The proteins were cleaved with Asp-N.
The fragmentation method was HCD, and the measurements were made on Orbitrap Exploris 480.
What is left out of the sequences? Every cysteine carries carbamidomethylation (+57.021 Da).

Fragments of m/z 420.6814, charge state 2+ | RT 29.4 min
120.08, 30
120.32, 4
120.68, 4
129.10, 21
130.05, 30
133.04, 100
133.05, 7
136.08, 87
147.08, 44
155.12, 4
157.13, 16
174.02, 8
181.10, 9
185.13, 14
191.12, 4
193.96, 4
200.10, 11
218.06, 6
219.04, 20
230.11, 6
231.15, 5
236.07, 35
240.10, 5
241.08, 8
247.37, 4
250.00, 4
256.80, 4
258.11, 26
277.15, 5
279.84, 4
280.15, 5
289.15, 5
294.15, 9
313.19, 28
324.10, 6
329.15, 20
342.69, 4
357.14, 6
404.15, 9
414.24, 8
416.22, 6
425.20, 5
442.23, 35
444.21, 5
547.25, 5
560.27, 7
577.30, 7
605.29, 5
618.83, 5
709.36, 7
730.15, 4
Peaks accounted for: {"y2+": 236.07, "b2+": 185.13, "b3+": 313.19, "b4+": 442.23, "y2-H2O+": 218.06, "b4-NH3+": 425.20, "a2+": 157.13, "int AQE": 329.15, "immonium C(cam)": 133.04, "immonium Y": 136.08}
Interpretation: LAQEYCG 95%
Chemical formula: C35H53N9O13S | Precursor mass error: -0.1 ppm | Explained intensity: 48% | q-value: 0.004 | Measured neutral mass: 839.348 Da | Termini: one end was not made by the enzyme | Order not fixed by the main ion series: L1-A2, C6-G7